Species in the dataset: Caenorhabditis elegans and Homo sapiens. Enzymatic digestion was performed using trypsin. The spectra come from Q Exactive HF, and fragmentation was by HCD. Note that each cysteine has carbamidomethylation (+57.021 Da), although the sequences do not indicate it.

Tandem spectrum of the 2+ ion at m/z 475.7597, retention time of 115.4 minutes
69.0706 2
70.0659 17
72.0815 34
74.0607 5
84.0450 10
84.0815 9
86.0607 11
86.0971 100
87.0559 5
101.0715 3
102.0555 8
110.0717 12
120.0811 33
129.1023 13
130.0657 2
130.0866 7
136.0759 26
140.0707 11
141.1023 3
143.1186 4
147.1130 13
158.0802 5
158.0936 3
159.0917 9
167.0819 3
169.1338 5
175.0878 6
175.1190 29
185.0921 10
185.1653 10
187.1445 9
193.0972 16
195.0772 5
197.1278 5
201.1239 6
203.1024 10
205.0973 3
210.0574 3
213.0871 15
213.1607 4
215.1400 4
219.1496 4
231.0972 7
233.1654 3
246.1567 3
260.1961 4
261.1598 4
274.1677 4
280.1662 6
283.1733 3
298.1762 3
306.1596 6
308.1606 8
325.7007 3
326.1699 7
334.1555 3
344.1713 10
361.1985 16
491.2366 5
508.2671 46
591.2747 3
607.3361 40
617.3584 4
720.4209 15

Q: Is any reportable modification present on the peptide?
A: None.

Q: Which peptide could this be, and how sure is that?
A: ETIVFWR
Match confidence: 0.99
Close rivals: n/a

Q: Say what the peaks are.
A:
V immonium 72.0815
T immonium 74.0607
E-H2O immonium 84.0450
L/I immonium 86.0971
a1 102.0555
F immonium 120.0811
y1-NH3 158.0936
W immonium 159.0917
y1 175.1190
internal IV-CO 185.1653
internal TI-CO 187.1445
internal TI-H2O 197.1278
a2 203.1024
b2-H2O 213.0871
internal IV 213.1607
internal TI 215.1400
b2 231.0972
internal FW-CO 306.1596
b3-H2O 326.1699
internal FW 334.1555
y2-NH3 344.1713
y2 361.1985
y3-NH3 491.2366
y3 508.2671
y4 607.3361
y5 720.4209